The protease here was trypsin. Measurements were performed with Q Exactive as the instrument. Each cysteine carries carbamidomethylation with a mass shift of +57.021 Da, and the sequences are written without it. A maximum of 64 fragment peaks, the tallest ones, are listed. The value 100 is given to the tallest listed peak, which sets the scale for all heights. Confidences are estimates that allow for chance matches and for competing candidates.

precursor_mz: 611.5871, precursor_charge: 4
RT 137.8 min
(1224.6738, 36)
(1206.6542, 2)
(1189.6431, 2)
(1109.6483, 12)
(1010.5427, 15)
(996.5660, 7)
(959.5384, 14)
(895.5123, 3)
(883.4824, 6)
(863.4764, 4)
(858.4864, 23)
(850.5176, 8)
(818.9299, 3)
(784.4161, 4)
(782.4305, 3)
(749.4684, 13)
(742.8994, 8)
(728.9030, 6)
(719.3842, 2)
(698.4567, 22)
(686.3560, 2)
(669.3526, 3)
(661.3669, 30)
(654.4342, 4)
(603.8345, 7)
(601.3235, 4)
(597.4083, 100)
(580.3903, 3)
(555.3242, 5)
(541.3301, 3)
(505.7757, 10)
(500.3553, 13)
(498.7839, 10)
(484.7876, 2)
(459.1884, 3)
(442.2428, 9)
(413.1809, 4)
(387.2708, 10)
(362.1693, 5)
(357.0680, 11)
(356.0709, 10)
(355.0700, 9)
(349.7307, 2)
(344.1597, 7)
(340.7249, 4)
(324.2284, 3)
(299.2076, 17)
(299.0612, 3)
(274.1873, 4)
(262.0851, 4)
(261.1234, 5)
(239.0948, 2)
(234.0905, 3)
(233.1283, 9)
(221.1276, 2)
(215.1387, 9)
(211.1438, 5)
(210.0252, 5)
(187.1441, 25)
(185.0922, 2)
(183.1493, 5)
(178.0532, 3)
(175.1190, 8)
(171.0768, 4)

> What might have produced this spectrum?
1. TLFHRLDLIDPYTCTPLIVR	99%

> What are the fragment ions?
175.1190	y1
183.1493	int(PL-CO)
187.1441	a2
211.1438	int(PL)
215.1387	b2
233.1283	int(PY-CO)
234.0905	int(TC-CO)
261.1234	int(PY)
262.0851	int(TC)
274.1873	y2
299.2076	y5^2+
324.2284	int(PLI)
340.7249	y6-H2O^2+
344.1597	int(PYT-H2O)
349.7307	y6^2+
362.1693	int(PYT)
387.2708	y3
442.2428	b7^2+
498.7839	b8^2+
500.3553	y4
555.3242	b9^2+
597.4083	y5
601.3235	y10-H2O^2+
603.8345	b10-H2O^2+
661.3669	b11^2+
686.3560	b17^3+
698.4567	y6
742.8994	b12^2+
784.4161	b13-H2O^2+
858.4864	y7
883.4824	b7
959.5384	y8
996.5660	b8
1109.6483	b9
1206.6542	b10-H2O
1224.6738	b10

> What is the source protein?
BAG family molecular chaperone regulator 7 (BAG7, Q9LVA0), residues 2 to 21; number of other genes with the same peptide: 3.

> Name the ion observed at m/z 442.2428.
That peak, m/z 442.2428, is b7^2+: the first 7 residues (TLFHRLD), charge 2+.